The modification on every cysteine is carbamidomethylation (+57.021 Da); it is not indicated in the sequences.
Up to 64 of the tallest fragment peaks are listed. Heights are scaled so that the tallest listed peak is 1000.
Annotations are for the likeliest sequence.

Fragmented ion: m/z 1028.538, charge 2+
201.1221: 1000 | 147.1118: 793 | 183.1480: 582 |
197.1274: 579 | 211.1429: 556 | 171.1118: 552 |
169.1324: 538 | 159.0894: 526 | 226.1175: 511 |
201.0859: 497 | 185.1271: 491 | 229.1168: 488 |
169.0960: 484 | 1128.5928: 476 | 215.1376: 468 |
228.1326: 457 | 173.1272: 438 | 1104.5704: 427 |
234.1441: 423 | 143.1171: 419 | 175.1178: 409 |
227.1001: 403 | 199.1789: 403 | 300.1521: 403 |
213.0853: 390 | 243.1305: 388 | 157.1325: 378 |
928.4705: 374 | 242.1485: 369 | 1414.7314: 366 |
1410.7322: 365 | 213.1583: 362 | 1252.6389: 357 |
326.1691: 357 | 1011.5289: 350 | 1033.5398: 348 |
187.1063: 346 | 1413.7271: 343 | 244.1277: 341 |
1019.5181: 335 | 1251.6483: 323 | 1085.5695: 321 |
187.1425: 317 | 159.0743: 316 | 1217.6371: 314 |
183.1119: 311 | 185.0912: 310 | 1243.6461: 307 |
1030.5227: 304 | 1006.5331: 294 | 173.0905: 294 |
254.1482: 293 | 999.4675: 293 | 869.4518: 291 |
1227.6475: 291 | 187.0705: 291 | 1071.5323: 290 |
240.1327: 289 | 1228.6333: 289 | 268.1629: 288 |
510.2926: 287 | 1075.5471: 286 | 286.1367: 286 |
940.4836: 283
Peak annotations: {"147.1118": "y1", "234.1441": "y2", "510.2926": "y4", "1128.5928": "y10", "1227.6475": "y11", "1413.7271": "y13", "244.1277": "b2", "928.4705": "b10", "1075.5471": "b11", "1217.6371": "b13", "226.1175": "b2-18", "227.1001": "b2-17", "1019.5181": "prec-18^2+", "242.1485": "int(AAV)", "286.1367": "int(AVD)", "1414.7314": "y13 isotope"}
Proposed peptide: KDSAAAVDAVFAAVTEYLSK - 90%
Calculated mass: 2055.0524 Da
Measured neutral mass: 2055.061 Da

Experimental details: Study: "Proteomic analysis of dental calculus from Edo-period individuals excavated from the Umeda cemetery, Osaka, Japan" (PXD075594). Experimental condition: organism: Homo sapiens; material: dental calculus (archaeological). Proteolytic enzyme: trypsin. The mass spectrometer used was Q Exactive Plus, with HCD as the fragmentation method.